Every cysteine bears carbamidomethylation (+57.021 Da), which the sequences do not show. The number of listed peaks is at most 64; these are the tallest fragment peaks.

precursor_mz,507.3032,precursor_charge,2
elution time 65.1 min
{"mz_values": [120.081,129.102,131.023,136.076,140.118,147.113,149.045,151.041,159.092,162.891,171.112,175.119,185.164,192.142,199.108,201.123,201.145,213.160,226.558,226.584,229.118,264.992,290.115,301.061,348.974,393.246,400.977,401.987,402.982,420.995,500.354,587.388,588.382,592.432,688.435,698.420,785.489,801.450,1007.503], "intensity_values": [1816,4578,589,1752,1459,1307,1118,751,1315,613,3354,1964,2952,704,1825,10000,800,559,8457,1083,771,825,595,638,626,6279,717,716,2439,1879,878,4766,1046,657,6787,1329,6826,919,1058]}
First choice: DLPTSLLVR
Certainty: 99%
Elemental formula: C45H80N12O14; Precursor error: +0.1 ppm; Bond coverage: 5 of 8; Precursor neutral mass: 1012.592 Da
Fragment annotation: 175.119 = y1 +R, 500.354 = y4 +LLV, 587.388 = y5 +S, 688.435 = y6 +T, 785.489 = y7 +P, 393.246 = y7^2, 229.118 = b2 +DL, 201.123 = a2, 171.112 = int. PT-28, 185.164 = int. LV-28, 199.108 = int. PT, 213.160 = int. LV

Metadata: This sample is of Arabidopsis thaliana origin. The proteins were cleaved with trypsin. Mass spectrometer: Orbitrap Exploris 480. Fragmentation method: HCD.